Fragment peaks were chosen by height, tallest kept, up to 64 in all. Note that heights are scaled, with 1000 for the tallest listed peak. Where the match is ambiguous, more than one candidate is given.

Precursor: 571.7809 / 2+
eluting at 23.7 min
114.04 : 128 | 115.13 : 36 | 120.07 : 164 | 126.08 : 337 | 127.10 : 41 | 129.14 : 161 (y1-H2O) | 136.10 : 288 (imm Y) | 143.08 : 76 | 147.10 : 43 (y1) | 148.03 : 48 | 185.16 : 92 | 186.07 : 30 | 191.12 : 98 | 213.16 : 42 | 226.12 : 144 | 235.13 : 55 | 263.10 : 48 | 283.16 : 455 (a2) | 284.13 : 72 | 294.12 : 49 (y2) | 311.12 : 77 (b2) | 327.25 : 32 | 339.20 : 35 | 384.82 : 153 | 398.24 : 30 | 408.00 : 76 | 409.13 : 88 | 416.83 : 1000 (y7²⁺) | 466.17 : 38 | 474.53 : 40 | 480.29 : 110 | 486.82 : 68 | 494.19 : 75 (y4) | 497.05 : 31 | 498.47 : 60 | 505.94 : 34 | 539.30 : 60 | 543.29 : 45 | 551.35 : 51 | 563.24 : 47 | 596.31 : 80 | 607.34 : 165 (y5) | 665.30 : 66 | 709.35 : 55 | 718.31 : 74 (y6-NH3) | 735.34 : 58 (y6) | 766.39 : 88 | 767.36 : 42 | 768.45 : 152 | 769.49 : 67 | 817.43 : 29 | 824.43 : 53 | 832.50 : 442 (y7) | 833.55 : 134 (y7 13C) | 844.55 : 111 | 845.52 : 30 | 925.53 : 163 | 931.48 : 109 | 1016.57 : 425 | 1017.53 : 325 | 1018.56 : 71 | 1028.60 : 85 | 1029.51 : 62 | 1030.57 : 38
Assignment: FYPQIAEM(ox)K (confident, 99%)
Calculated mass: 1141.5478 Da
Precursor mass error: -0.5 ppm
Intensity explained: 40%
Source protein: Citramalate synthase (Ccel_3433, B8I1T6)
Residues: 453-461
Stretches of unproven order: F1-Y2, A6-E7

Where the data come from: Recorded for this sample: organism: Ruminiclostridium cellulolyticum + Desulfovibrio vulgaris + Methanospirillum hungatei + Methanosaeta concilii; strain: H10 + Hildenborough + JF-1 + GP6; material: cells (quad-culture cell pellet); medium: modified VM medium with 10 g/L cellulose. The proteins underwent trypsin digestion. Acquisition: HCD on LTQ Orbitrap Elite. Fragment tolerance: 0.5 m/z.